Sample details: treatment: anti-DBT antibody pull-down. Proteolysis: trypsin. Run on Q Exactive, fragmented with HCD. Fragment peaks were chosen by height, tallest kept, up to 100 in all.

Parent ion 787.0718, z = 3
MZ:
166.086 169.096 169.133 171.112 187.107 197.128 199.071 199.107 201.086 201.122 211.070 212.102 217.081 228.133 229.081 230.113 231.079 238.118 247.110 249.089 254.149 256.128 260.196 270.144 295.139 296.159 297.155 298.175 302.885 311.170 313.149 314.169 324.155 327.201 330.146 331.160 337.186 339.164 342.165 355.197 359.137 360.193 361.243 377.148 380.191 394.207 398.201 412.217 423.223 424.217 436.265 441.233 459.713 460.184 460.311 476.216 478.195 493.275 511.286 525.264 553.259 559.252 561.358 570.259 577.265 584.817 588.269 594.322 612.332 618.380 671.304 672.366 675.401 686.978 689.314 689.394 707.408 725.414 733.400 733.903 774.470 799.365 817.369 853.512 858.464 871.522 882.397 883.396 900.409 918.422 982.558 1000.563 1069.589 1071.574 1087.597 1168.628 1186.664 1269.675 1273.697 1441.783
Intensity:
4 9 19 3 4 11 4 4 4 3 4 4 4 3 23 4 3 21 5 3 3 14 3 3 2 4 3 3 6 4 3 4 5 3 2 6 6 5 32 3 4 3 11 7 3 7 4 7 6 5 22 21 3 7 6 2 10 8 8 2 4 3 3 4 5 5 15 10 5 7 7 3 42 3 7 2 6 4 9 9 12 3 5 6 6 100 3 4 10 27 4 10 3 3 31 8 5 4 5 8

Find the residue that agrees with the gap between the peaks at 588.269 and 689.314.
Gap: 101.045 | Match: threonine (T) | Residue mass: 101.048

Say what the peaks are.
169.096 -> int. PA, 169.133 -> int. PV-CO, 171.112 -> int. TP-CO, 187.107 -> int. SV, 197.128 -> int. PV, 199.071 -> int. SE-H2O, 199.107 -> int. TP, 201.086 -> a2, 201.122 -> int. TV, 211.070 -> b2-H2O, 212.102 -> int. TQ-H2O, 217.081 -> int. SE, 229.081 -> b2, 230.113 -> int. TQ, 231.079 -> int. M(+15.99)T-H2O, 238.118 -> int. PAS-H2O, 247.110 -> int. VM(+15.99), 249.089 -> int. M(+15.99)T, 254.149 -> int. PVG, 256.128 -> int. PAS, 260.196 -> y2, 270.144 -> int. TPA, 311.170 -> int. PVGG, 313.149 -> int. TQT-H2O, 314.169 -> a3, 324.155 -> b3-H2O, 331.160 -> int. TQT, 342.165 -> b3, 355.197 -> int. PASV, 359.137 -> int. M(+15.99)TQ-H2O, 360.193 -> int. IVM(+15.99), 361.243 -> y3, 377.148 -> int. M(+15.99)TQ, 398.201 -> int. QTPA, 412.217 -> int. PVGGT, 423.223 -> b4-H2O, 436.265 -> y9++, 441.233 -> b4, 460.311 -> y4, 476.216 -> int. VM(+15.99)TQ, 478.195 -> int. M(+15.99)TQT, 511.286 -> int. PVGGTV, 561.358 -> y5, 570.259 -> b5-H2O, 588.269 -> b5, 618.380 -> y6, 671.304 -> b6-H2O, 675.401 -> y7, 689.314 -> b6, 774.470 -> y8, 799.365 -> b7-H2O, 817.369 -> b7, 853.512 -> y9-H2O, 871.522 -> y9, 900.409 -> b8-H2O, 918.422 -> b8, 982.558 -> y10-H2O, 1000.563 -> y10, 1069.589 -> y11-H2O, 1087.597 -> y11, 1186.664 -> y12, 1273.697 -> y13, 1441.783 -> y15

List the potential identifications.
(+42.01)-ADIVM(+15.99)TQTPASVSEPVGGTVTIK
Confidence in the match: firm

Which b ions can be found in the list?
b2, b3, b4, b5, b6, b7 and b8.

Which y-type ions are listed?
y2, y3, y4, y5, y6, y7, y8, y9, y10, y11, y12, y13 and y15.